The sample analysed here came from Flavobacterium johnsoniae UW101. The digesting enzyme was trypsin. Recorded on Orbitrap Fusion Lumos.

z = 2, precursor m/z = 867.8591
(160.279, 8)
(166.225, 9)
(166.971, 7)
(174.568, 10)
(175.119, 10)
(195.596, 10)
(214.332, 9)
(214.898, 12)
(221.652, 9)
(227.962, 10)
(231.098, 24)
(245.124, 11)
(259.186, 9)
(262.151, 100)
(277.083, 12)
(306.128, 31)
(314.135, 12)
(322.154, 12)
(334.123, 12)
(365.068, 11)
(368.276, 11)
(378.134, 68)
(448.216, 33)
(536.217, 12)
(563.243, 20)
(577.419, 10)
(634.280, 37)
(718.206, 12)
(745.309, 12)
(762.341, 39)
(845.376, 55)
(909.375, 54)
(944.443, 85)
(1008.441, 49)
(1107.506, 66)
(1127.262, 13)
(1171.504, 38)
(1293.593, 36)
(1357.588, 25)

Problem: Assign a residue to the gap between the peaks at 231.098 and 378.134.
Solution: Gap: 147.036 | Match: methionine (M) with oxidation | Residue mass: 147.035

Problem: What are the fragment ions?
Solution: 175.12 (y1 +R); 262.15 (y2 +S); 448.22 (y4 +AD); 563.24 (y5 +D); 634.28 (y6 +A); 762.34 (y7 +Q); 909.38 (y8 +M[Oxidation]); 1008.44 (y9 +V); 1171.50 (y10 +Y); 1357.59 (y11 +W); 231.10 (b2 +TE); 378.13 (b3 +M[Oxidation]); 245.12 (y2-NH3); 745.31 (y7-NH3); 845.38 (y8-CH4SO); 944.44 (y9-CH4SO); 1107.51 (y10-CH4SO); 1293.59 (y11-CH4SO); 314.14 (b3-CH4SO); 277.08 (int(EM[Oxidation])); 306.13 (int(M[Oxidation]W-CO)); 334.12 (int(M[Oxidation]W))

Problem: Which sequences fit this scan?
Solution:
- TEM[Oxidation]WYVM[Oxidation]QADADSR (prob. 99%)

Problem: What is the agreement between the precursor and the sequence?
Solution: m/z (calc) = 867.8585; error = +0.6 ppm.

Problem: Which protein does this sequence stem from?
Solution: Phosphohexomutase (Fjoh_0266, A5FNC2), residues 121 to 134.

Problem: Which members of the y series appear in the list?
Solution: y1, y2, y4, y5, y6, y7, y8, y9, y10 and y11.